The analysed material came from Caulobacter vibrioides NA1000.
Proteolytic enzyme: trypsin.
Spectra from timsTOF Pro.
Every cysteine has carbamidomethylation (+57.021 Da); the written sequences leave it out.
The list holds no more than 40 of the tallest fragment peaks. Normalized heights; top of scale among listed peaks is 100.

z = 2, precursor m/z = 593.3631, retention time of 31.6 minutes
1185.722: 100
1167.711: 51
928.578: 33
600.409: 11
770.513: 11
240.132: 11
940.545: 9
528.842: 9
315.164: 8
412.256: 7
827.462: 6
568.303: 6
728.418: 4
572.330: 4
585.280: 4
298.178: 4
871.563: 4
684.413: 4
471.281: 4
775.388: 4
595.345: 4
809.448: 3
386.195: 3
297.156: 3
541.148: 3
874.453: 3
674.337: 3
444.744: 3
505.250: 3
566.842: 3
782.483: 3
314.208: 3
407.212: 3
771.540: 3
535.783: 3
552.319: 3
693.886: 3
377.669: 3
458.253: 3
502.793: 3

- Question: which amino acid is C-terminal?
  The residue is lysine (K).

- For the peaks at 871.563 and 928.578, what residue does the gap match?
  The peaks are 57.015 apart, matching glycine (G) with residue mass 57.021.

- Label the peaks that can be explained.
  600.409: y(6) | 770.513: y(8) | 871.563: y(9) | 928.578: y(10) | 528.842: y(11)++ | 315.164: b(3) | 827.462: b(9) | 940.545: b(10) | 240.132: b(2)-H2O | 297.156: b(3)-H2O | 568.303: b(6)-H2O | 809.448: b(9)-H2O | 1185.722: precursor

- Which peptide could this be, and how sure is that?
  {"EKGTGLGLAIVK": "firm, 99%"}

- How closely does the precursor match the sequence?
  The calculated m/z is 593.3637, so the error is -1.0 ppm.

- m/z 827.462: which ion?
  The ion b(9) gives the peak at m/z 827.462; it corresponds to the first 9 residues (EKGTGLGLA), charge 1+.